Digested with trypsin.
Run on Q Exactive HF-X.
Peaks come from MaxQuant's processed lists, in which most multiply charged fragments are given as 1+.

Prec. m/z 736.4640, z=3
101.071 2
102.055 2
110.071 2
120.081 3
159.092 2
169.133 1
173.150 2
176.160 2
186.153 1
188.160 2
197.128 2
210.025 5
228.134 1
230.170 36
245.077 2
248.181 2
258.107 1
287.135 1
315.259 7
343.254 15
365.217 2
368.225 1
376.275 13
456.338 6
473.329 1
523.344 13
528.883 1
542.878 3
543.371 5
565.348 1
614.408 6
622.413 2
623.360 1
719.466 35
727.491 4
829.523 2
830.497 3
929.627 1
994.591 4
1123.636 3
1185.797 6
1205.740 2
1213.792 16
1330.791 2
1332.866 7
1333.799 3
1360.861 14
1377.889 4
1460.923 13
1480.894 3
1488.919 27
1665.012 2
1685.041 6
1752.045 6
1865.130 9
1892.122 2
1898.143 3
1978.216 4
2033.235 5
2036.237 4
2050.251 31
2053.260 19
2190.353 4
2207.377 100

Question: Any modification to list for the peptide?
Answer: Yes. Mods: a TMT 6/10/11-plex tag on the N-terminus, a TMT 6/10/11-plex tag on K6 and a TMT 6/10/11-plex tag on K13.

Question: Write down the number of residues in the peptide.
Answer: Length: 13 residues.

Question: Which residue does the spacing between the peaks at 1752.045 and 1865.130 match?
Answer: Here the gap is 113.085, a match for leucine or isoleucine (L/I) with its residue mass of 113.084.

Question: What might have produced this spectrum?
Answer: [TMT6plex]-LLSALK[TMT6plex]EFQPVFK[TMT6plex] [almost certain, 99%]

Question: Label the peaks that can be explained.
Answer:
101.071 → Imm-Q
102.055 → Imm-E
120.081 → Imm-F
169.133 → internal PV-CO
197.128 → internal PV
230.170 → whole tag
315.259 → a1
343.254 → b1
376.275 → y1
456.338 → b2
523.344 → y2
542.878 → b6++
543.371 → b3
614.408 → b4
622.413 → y3
719.466 → y4
727.491 → b5
830.497 → y5-NH3
994.591 → y6
1123.636 → y7
1185.797 → a7
1213.792 → b7
1332.866 → a8
1360.861 → b8
1460.923 → a9
1480.894 → y8
1488.919 → b9
1665.012 → y10
1685.041 → b11
1752.045 → y11
1865.130 → y12
2207.377 → p